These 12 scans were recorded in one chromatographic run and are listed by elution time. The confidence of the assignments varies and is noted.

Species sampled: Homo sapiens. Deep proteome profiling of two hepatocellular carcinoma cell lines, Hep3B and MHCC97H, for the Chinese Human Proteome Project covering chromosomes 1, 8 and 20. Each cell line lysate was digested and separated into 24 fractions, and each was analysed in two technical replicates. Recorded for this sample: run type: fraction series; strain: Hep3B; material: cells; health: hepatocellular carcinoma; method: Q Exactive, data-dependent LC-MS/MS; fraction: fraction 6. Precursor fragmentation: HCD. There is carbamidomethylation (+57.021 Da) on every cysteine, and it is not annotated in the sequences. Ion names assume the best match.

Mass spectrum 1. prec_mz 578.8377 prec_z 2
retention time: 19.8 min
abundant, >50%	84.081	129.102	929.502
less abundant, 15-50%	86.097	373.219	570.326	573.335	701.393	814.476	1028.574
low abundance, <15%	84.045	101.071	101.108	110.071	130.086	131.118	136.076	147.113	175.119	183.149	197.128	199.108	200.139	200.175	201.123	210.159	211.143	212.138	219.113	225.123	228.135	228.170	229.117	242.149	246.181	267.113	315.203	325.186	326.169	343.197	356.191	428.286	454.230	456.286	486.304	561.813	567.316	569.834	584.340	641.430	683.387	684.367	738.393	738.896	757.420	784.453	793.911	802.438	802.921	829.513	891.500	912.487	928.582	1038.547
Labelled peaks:
immonium Q-NH3 84.045
immonium K-NH3 84.081
immonium L/I 86.097
immonium Q 101.071
a1 101.108
y1 175.119
int PT 199.108
a2 200.175
int SL 201.123
b2-H2O 210.159
b2-NH3 211.143
b2 228.170
int DL 229.117
int LQ 242.149
a3 315.203
b3-H2O 325.186
b3-NH3 326.169
b3 343.197
y3-NH3 356.191
y3 373.219
a4 428.286
b4 456.286
y4 486.304
b5-NH3 567.316
prec-H2O²⁺ 569.834
prec-NH3²⁺ 570.326
y5 573.335
b5 584.340
y6-H2O 683.387
y6-NH3 684.367
y6 701.393
b7 784.453
y7 814.476
y8 929.502
y9 1028.574
Candidate peptides:
  KVDLQSLPTR [0.99]
Source protein: Protein dpy-30 homolog (DPY30, Q9C005)

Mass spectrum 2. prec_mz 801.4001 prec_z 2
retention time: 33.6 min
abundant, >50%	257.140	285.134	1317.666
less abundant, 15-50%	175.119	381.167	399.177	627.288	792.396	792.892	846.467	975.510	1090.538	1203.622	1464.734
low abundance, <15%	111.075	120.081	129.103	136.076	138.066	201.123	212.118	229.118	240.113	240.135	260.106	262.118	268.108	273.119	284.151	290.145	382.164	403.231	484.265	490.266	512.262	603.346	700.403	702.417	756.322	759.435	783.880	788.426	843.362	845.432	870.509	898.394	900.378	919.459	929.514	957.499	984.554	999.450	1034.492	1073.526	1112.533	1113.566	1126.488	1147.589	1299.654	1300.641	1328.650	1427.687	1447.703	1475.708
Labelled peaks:
immonium F 120.081
y1 175.119
int LS 201.123
int LD 229.118
a2 257.140
int FN 262.118
y2-NH3 273.119
b2 285.134
y2 290.145
b3-H2O 381.167
b3 399.177
y3 403.231
a4 484.265
y4 490.266
b4 512.262
y5 603.346
b5 627.288
y6 702.417
y7 759.435
prec-H2O²⁺ 792.396
prec-NH3²⁺ 792.892
b7 843.362
y8 846.467
b8 900.378
y9-H2O 957.499
y9 975.510
b9 999.450
y10 1090.538
b10 1112.533
y11 1203.622
y12-H2O 1299.654
y12-NH3 1300.641
y12 1317.666
b13 1427.687
y13-NH3 1447.703
y13 1464.734
Candidate peptides:
  HFNLDESGVLSLDR [0.99]
Source protein: Hypoxia up-regulated protein 1 (HYOU1, Q9Y4L1)

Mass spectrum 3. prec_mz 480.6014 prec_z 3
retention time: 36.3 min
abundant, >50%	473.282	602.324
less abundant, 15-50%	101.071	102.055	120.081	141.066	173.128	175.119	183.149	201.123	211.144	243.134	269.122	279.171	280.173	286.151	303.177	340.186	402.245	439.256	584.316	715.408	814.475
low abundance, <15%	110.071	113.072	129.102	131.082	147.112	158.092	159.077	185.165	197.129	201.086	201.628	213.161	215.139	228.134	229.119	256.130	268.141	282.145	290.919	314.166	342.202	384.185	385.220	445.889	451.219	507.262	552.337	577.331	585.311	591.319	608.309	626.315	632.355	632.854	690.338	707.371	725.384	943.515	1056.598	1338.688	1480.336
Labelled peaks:
immonium Q 101.071
immonium E 102.055
a2 131.082
b2-H2O 141.066
y1-NH3 158.092
b2 159.077
y1 175.119
int PL-CO 183.149
int VL-CO 185.165
int EA 201.086
int EV-CO 201.123
y3²⁺ 201.628
int PL 211.144
int VL 213.161
int LE-CO 215.139
int VQ 228.134
int EV 229.119
int LE 243.134
b3-H2O 269.122
y2-NH3 286.151
y2 303.177
int PLE 340.186
int LEV 342.202
b4 384.185
y3-NH3 385.220
y3 402.245
int PLEV 439.256
y4 473.282
int PLEVL 552.337
y10²⁺ 577.331
y5-H2O 584.316
y5 602.324
b6-H2O 608.309
b6 626.315
y11-H2O²⁺ 632.355
y11-NH3²⁺ 632.854
b7-H2O 707.371
y6 715.408
b7 725.384
y7 814.475
y8 943.515
y9 1056.598
Candidate peptides:
  GTQPLEVLEAVQR [0.99]
Source protein: Ubiquitin-like modifier-activating enzyme 1 (UBA1, P22314)

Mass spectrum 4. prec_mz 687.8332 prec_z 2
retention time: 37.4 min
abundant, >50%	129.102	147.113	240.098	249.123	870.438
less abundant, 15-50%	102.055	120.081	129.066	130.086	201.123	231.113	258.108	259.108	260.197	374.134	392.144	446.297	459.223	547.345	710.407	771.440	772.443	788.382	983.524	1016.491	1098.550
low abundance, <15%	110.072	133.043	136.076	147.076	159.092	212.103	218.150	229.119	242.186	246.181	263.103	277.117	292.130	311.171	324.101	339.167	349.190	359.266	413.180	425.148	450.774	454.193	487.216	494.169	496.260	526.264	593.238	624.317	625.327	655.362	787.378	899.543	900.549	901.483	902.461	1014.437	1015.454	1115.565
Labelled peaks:
a1 102.055
immonium F 120.081
y1-H2O 129.102
y1-NH3 130.086
immonium C(cam) 133.043
immonium Y 136.076
y1 147.113
int DI-CO 201.123
int DI 229.119
y2-H2O 242.186
a2 249.123
b2-H2O 259.108
y2 260.197
int FD 263.103
b2 277.117
int CY 324.101
y3 359.266
b3-H2O 374.134
b3 392.144
int CYT 425.148
y4 446.297
b4-H2O 487.216
y5 547.345
y6 710.407
y7 870.438
y8 983.524
y9 1098.550
Candidate peptides:
  EFDICYTSVLK [0.99]
Source protein: Phosphoglycerate mutase 2 (PGAM2, P15259)
Probably mixed in: EQVDLYQFMAK [z=2] - y2 218.150, b2 258.108, y3 349.190, y4 496.260, y5 624.317, y6 787.378

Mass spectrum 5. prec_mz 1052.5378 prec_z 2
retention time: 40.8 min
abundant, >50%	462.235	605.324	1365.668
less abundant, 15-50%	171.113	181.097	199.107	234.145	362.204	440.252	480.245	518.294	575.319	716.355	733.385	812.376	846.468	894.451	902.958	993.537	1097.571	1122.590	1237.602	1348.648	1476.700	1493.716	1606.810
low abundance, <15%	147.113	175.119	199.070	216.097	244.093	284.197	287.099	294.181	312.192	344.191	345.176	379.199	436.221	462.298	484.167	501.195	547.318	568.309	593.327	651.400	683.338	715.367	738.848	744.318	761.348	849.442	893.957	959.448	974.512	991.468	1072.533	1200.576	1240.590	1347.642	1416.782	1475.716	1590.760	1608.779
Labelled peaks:
y1 147.113
int GL 171.113
int PT-H2O 181.097
int PT 199.107
int QS 216.097
y2 234.145
int QD 244.093
int LPT-H2O 294.181
int LPT 312.192
y3-H2O 344.191
y3-NH3 345.176
y3 362.204
b4-NH3 379.199
int PTLQ 440.252
b5-NH3 480.245
int QQDE 501.195
y5 518.294
int PTLQQ 568.309
b6-NH3 593.327
y6 605.324
y12²⁺ 683.338
y7-H2O 715.367
y7-NH3 716.355
y7 733.385
y13-NH3²⁺ 738.848
y8 846.468
b8-NH3 849.442
y16-H2O²⁺ 893.957
y16-NH3²⁺ 894.451
y16²⁺ 902.958
y9 993.537
y10 1122.590
y11 1237.602
b11-NH3 1240.590
y12-NH3 1348.648
y12 1365.668
y13-H2O 1475.716
y13-NH3 1476.700
y13 1493.716
y14 1606.810
Candidate peptides:
  QGLPTLQQDEFLQSGVQSK isolated at M+1 [0.65]
  Q[Deamidated]GLPTLQQDEFLQSGVQSK [0.25]
Source protein: Aftiphilin (AFTPH, Q6ULP2)

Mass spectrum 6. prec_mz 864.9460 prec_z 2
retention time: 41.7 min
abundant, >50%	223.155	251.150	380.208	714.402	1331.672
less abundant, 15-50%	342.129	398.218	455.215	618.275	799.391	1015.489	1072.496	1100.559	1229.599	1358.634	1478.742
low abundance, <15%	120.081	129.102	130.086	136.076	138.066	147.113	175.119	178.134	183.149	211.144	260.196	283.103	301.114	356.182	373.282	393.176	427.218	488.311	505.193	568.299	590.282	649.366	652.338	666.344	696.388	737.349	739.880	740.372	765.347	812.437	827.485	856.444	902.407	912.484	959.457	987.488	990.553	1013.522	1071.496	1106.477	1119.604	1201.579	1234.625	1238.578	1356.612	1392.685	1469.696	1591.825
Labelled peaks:
immonium F 120.081
y1-H2O 129.102
y1-NH3 130.086
immonium Y 136.076
y1 147.113
int IP-CO 183.149
int IP 211.144
a2 223.155
b2 251.150
y2 260.196
int PDE 342.129
y3 373.282
b3-H2O 380.208
b3 398.218
int IPED 455.215
y4 488.311
int PDEY 505.193
int PEDIL 568.299
int PDEYI 618.275
y11²⁺ 666.344
y6-H2O 696.388
y6 714.402
y12²⁺ 739.880
y7 827.485
prec-NH3²⁺ 856.444
b7 902.407
a8 987.488
y8 990.553
b8 1015.489
y9 1119.604
y10 1234.625
y11 1331.672
b11 1356.612
b12 1469.696
y12 1478.742
y13 1591.825
Candidate peptides:
  HLFPDEYIPEDILK [0.99]
Source protein: Large ribosomal subunit protein uL13m (MRPL13, Q9BYD1)
Probably mixed in: EGNAEESTLFCFAVR [z=2] - y1 175.119, b3 301.114, y6 799.391, y8 1013.522, y9 1100.559, y10 1229.599, y11 1358.634

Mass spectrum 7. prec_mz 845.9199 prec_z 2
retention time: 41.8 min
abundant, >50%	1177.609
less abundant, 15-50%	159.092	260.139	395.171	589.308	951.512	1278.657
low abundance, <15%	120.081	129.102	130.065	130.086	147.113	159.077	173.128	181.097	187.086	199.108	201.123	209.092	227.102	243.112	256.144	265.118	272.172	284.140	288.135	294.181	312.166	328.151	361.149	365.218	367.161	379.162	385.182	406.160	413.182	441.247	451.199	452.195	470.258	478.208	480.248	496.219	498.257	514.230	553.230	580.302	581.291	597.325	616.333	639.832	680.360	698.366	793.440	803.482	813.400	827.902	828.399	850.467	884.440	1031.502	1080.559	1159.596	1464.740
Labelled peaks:
immonium F 120.081
y1-H2O 129.102
y1-NH3 130.086
y1 147.113
int TG 159.077
immonium W 159.092
int VT-CO 173.128
a2 199.108
int VT 201.123
b2-H2O 209.092
b2 227.102
int PW-CO 256.144
int WT-CO 260.139
int PW 284.140
int WT 288.135
y2 294.181
int TPE 328.151
y3 365.218
a3 385.182
b3-H2O 395.171
b3 413.182
y4 480.248
b4-H2O 496.219
int PETGL 498.257
b4 514.230
y11-H2O²⁺ 580.302
y5 581.291
y11²⁺ 589.308
int PETGLV 597.325
y12²⁺ 639.832
y6 680.360
y7 793.440
y8 850.467
y9 951.512
y10 1080.559
y11-H2O 1159.596
y11 1177.609
y12 1278.657
y13 1464.740
Candidate peptides:
  EPWTPETGLVTDAFK [0.99]

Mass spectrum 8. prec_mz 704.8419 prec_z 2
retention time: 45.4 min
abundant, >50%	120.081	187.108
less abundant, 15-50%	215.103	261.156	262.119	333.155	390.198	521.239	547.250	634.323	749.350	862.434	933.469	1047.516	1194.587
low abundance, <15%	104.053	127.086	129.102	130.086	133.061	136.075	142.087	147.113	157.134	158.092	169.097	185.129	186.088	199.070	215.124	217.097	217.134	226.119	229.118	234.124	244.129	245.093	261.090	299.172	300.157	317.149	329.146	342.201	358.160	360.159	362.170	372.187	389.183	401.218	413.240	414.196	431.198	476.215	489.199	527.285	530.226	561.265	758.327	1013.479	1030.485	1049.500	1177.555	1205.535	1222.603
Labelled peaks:
immonium M 104.053
immonium F 120.081
y1-H2O 129.102
y1-NH3 130.086
y1 147.113
int AL-CO 157.134
int NA-CO 158.092
int AL 185.129
int NA 186.088
a2 187.108
b2 215.103
int LD 229.118
int FN-CO 234.124
y2-NH3 244.129
int ME 261.090
y2 261.156
int FN 262.119
int NAL 299.172
int ALD 300.157
int FNA 333.155
int LDL 342.201
int DLM 360.159
b3 362.170
y3-H2O 372.187
y3 390.198
int ALDL 413.240
int NALD 414.196
b4 476.215
int DLME 489.199
y4 521.239
b5-NH3 530.226
b5 547.250
y5 634.323
y6 749.350
y7 862.434
y8 933.469
y9-NH3 1030.485
y9 1047.516
y10-NH3 1177.555
y10 1194.587
Candidate peptides:
  DVFNALDLMENK [0.99]

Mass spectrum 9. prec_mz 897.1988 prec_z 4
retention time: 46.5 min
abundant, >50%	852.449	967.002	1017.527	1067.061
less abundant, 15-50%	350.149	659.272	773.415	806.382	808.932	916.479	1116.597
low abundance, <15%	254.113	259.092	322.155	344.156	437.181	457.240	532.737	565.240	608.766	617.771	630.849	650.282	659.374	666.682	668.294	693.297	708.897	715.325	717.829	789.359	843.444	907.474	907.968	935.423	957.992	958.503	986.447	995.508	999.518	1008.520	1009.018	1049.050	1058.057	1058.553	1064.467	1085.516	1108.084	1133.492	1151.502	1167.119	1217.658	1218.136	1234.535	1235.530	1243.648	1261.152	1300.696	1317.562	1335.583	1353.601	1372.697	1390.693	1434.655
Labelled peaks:
int EE 259.092
a2 322.155
int SQQ 344.156
b2 350.149
b3 437.181
int SQQI 457.240
b4 565.240
y11²⁺ 630.849
b5 693.297
y13²⁺ 708.897
y14²⁺ 773.415
b6-NH3 789.359
b6 806.382
y15²⁺ 808.932
y16-H2O²⁺ 843.444
y16²⁺ 852.449
y17-H2O²⁺ 907.474
y17-NH3²⁺ 907.968
y17²⁺ 916.479
b7 935.423
y18-H2O²⁺ 957.992
y18²⁺ 967.002
y19-H2O²⁺ 1008.520
y19-NH3²⁺ 1009.018
y19²⁺ 1017.527
y20-H2O²⁺ 1058.057
y20-NH3²⁺ 1058.553
b8 1064.467
y20²⁺ 1067.061
y21-NH3²⁺ 1108.084
y21²⁺ 1116.597
b9-H2O 1133.492
b9 1151.502
y22²⁺ 1167.119
b10-H2O 1234.535
b10-NH3 1235.530
y24²⁺ 1261.152
y12-NH3 1300.696
b11-H2O 1335.583
b11 1353.601
b12-H2O 1434.655
Candidate peptides:
  YWSQQIEESTTVVTTQSAEVGAAETTLTELRR isolated at M+1 [0.90]
Source protein: Keratin, type I cytoskeletal 18 (KRT18, P05783)

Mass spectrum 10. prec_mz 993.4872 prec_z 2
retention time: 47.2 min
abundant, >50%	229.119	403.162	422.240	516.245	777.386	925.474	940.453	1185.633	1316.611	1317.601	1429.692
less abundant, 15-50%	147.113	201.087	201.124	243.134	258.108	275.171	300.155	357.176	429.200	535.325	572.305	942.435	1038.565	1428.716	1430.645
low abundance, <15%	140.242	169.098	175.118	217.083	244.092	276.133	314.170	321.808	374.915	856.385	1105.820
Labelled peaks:
y1 147.113
a2 201.124
b2 229.119
y2 275.171
b3 300.155
int IDQ 357.176
y3 422.240
b4 429.200
y4 535.325
y7 925.474
y8 1038.565
y9 1185.633
y11 1428.716
Candidate peptides:
  VEAEQNEFIDQFIFQK isolated at M+1 [0.90]
Source protein: Intraflagellar transport protein 20 homolog (IFT20, Q8IY31)

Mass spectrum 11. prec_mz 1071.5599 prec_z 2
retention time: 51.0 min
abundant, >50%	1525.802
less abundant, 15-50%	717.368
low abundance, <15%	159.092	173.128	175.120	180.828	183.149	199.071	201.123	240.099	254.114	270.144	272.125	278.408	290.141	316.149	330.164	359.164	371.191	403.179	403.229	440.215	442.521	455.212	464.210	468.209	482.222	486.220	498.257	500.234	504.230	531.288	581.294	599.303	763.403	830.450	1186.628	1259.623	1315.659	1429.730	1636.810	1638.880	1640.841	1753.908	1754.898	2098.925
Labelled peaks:
immonium W 159.092
int TV-CO 173.128
y1 175.120
int TV 201.123
b3-H2O 272.125
y2 290.141
int TVD 316.149
b4-H2O 371.191
int STVD 403.179
y3 403.229
int PIEN[Deamidated] 455.212
b5-H2O 486.220
b5 504.230
y4 531.288
b6-H2O 599.303
y5 717.368
y12²⁺ 763.403
y6 830.450
y9 1186.628
y10 1315.659
y12 1525.802
y13 1638.880
y14 1753.908
y14 iso1 1754.898
Candidate peptides:
  TSTVDLPIEN[Deamidated]QLLWQIDR [0.55]
  TSTVDLPIENQ[Deamidated]LLWQIDR [0.40]
Source protein: Heat shock 70 kDa protein 4 (HSPA4, P34932)

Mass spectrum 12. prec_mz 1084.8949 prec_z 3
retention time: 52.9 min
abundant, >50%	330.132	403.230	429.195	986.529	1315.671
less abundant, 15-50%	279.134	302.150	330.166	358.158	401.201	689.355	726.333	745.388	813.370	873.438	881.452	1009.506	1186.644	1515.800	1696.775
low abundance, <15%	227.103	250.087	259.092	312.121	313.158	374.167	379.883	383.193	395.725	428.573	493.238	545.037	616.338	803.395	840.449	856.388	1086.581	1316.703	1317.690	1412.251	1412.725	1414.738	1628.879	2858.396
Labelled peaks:
int PE 227.103
b2 259.092
b3-H2O 312.121
b3 330.132
int TVE 330.166
a4 401.201
y4 403.230
b4 429.195
y6 616.338
b7 726.333
y7 745.388
b8 813.370
y8 873.438
y9 986.529
y11 1186.644
y12 1315.671
y28²⁺ 1412.251
y13 1414.738
y14 1515.800
y15 1628.879
Candidate peptides:
  EEAVPEASPVTQAGASVITVETVIQENVGAQK isolated at M+1 [0.90]
Source protein: Band 4.1-like protein 2 (EPB41L2, O43491)